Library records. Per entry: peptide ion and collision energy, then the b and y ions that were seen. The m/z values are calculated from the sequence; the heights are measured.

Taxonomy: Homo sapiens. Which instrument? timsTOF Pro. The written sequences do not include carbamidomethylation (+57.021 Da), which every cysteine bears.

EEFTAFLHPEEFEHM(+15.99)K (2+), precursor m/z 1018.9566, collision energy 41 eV
(406.161, 1000) <b3>;
(560.250, 600) <y4>;
(725.314, 808) <b6>;
(836.361, 433) <y6>;
(838.398, 508) <b7>;
(975.457, 75) <b8>;
(1062.456, 467) <y8>;
(1312.599, 842) <y10>

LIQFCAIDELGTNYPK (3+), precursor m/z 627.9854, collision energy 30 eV
(244.166, 776) <y2>;
(261.140, 536) <y4^2>;
(311.663, 1000) <y5^2>;
(622.320, 472) <y5>;
(662.333, 784) <b5>;
(679.341, 72) <y6>;
(792.425, 400) <y7>;
(846.454, 848) <b7>;
(961.481, 592) <b8>;
(1036.495, 240) <y9>

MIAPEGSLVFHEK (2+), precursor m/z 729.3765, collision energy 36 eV
(245.132, 243) <b2>;
(276.155, 491) <y2>;
(316.169, 559) <b3>;
(413.214, 671) <y3>;
(542.264, 338) <b5>;
(560.283, 414) <y4>;
(659.351, 104) <y5>;
(772.435, 306) <y6>;
(859.467, 333) <y7>;
(916.489, 54) <y8>;
(1045.531, 455) <y9>;
(1045.539, 320) <b10>;
(1142.584, 1000) <y10>;
(1213.621, 297) <y11>

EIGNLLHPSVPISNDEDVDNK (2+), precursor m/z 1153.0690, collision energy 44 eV
(475.251, 509) <y4>;
(590.278, 328) <y5>;
(640.366, 500) <b6>;
(719.321, 965) <y6>;
(777.425, 1000) <b7>;
(1060.579, 759) <b10>;
(1157.631, 1000) <b11>;
(1245.559, 715) <y11>